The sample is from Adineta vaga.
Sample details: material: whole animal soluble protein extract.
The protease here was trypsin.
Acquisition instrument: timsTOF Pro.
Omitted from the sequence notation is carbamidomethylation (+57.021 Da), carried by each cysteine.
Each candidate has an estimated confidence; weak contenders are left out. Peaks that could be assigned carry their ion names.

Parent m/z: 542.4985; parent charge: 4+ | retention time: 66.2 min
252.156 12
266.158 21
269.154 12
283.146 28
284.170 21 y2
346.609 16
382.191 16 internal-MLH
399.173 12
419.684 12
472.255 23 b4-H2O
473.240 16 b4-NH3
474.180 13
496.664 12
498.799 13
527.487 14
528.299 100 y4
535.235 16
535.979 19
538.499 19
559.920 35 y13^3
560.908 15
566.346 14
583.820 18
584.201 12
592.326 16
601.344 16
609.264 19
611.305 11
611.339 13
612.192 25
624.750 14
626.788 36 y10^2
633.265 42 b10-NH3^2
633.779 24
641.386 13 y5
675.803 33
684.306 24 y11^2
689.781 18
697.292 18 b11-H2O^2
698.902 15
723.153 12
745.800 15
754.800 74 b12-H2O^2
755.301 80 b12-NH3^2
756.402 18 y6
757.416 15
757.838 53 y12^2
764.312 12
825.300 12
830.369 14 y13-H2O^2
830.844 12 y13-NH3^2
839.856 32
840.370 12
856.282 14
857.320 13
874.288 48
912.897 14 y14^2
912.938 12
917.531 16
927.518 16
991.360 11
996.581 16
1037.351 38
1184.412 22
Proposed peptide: QTLFYFDHDDEDIMLHK (firm)
PTMs: none; Formula: C98H139N23O31S; Theoretical neutral mass: 2165.9728 Da; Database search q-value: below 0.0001